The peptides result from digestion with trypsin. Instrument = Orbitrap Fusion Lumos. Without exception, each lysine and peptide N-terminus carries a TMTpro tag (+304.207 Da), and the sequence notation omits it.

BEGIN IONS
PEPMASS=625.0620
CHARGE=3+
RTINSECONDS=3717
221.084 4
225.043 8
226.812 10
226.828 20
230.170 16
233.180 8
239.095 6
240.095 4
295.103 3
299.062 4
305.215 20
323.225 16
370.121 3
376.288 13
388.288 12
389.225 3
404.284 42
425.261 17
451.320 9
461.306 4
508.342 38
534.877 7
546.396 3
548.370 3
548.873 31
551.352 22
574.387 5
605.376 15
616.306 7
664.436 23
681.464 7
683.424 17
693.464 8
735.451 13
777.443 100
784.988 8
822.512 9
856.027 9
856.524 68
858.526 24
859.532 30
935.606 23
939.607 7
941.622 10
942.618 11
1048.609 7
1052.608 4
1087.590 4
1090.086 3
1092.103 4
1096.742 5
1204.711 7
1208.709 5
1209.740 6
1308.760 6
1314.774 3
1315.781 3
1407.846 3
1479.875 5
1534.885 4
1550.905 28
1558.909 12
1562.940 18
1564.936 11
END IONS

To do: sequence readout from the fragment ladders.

For the precursor at m/z 625.0620 in charge state 3+, the neutral mass is 1872.164 Da.

y series, read from the C-terminus, starting from water plus a proton (19.018):
y1 451.320: +432.302 = K(+304.21)
y2 508.342: +57.022 = G
y? 777.443: +269.101 = a stretch of undetermined residues
y? 1209.740: +432.297 = K(+304.21)
Intact peptide (MH+) less the final y ion: 663.43 = a stretch of undetermined residues

b series (read from the N-terminus; start 1.007, a proton):
b1 404.284: +403.277 = V with the terminal +304.21
b2 551.352: +147.068 = F
b3 664.436: +113.084 = L/I
b4 1096.742: +432.306 = K(+304.21)

The steps fix VFLK<269.101>GK, where a mass stands for residues that they leave open. I and L are not distinguished.

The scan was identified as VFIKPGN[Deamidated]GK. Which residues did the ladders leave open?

269.101 Da is PGN[Deamidated], whose residues add up to 269.101.
Calculated mass 1872.165 Da; observed 1872.164 Da.

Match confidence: 98%
Matched peaks: intact tag at 305.215, a1 at 376.288, y5++ at 389.225, b1 at 404.284, y1 at 451.320, y2 at 508.342, b4++ at 548.873, b2 at 551.352, y6++ at 605.376, b3 at 664.436, b7++ at 683.424, int FIK at 693.464, y8++ at 735.451, y5 at 777.443, b4 at 1096.742, y6 at 1209.740